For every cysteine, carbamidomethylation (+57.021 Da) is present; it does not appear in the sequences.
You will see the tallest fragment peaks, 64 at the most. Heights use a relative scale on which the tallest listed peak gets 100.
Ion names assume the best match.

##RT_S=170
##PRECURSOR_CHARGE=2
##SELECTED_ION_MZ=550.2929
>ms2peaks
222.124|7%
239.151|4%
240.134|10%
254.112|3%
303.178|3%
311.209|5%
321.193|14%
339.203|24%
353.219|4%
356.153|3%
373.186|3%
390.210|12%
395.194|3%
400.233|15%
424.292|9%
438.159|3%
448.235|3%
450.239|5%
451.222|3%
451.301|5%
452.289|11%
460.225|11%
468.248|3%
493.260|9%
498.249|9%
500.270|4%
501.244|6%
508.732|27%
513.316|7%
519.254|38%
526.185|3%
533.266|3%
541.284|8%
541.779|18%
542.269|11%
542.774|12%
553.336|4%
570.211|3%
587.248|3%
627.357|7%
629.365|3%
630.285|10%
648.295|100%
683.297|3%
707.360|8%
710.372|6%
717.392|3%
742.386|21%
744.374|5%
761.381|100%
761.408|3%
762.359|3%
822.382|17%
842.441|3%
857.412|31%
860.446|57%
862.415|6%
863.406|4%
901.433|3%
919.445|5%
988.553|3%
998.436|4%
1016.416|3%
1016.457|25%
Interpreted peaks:
| m/z | ion |
|---|---|
| 303.178 | y2 +QR |
| 390.210 | y3 +S |
| 519.254 | y4 +E |
| 648.295 | y5 +E |
| 761.381 | y6 +I |
| 860.446 | y7 +V |
| 988.553 | y8 +K |
| 240.134 | b2 +(pyro)-QK |
| 339.203 | b3 +V |
| 452.289 | b4 +I |
| 710.372 | b6 +EE |
| 373.186 | y3-NH3 |
| 501.244 | y4-H2O |
| 630.285 | y5-H2O |
| 842.441 | y7-H2O |
| 222.124 | b2-H2O |
| 321.193 | b3-H2O |
| 311.209 | a3 |
| 424.292 | a4 |
| 541.284 | p-H2O²⁺ |
| 541.779 | p-NH3²⁺ |
Assignment: (pyro)-QKVIEESQR - 0.99
Share of listed intensity explained: 59% | Cleavages seen: 7 of 8 | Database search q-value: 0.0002

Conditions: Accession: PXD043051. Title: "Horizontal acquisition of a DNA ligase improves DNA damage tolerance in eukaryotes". The sample originates from Adineta vaga. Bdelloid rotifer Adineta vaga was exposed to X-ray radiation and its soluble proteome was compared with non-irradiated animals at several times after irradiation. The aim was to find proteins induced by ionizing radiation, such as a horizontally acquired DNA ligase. Digested with trypsin. Instrument of acquisition: timsTOF Pro.